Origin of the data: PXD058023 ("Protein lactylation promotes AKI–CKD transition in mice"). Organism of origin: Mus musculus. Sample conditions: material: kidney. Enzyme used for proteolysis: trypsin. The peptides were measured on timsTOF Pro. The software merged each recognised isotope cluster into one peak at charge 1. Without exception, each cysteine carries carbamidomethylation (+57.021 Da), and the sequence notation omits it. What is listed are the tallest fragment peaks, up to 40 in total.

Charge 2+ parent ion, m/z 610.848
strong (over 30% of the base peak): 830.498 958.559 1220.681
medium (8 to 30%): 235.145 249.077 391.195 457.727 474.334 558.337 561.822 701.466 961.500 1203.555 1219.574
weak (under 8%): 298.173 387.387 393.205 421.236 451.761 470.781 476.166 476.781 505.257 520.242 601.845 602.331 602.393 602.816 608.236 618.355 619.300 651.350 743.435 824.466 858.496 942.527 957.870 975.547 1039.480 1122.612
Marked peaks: [(474.334, "y3 +K[+86.0368]LK"), (602.393, "y4 +Q"), (701.466, "y5 +V"), (830.498, "y6 +E"), (958.559, "y7 +Q"), (391.195, "b3 +VYQ"), (520.242, "b4 +E"), (619.300, "b5 +V"), (961.500, "b7 +QK[+86.0368]"), (470.781, "y7-H2O++"), (235.145, "a2"), (601.845, "p-H2O++"), (602.331, "p-NH3++")]
Candidates:
#1 VYQEVQK[+86.0368]LK [85%]
#2 VYQEVQKLK[+86.0368] [5%]
Localization is not certain.
PTMs: hydroxyisobutyrylation on K7 | Molecular formula: C56H93N13O17 | Monoisotopic mass: 1219.6812 Da | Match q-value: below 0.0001 | Species: Mus musculus | Precursor neutral mass: 1219.681 Da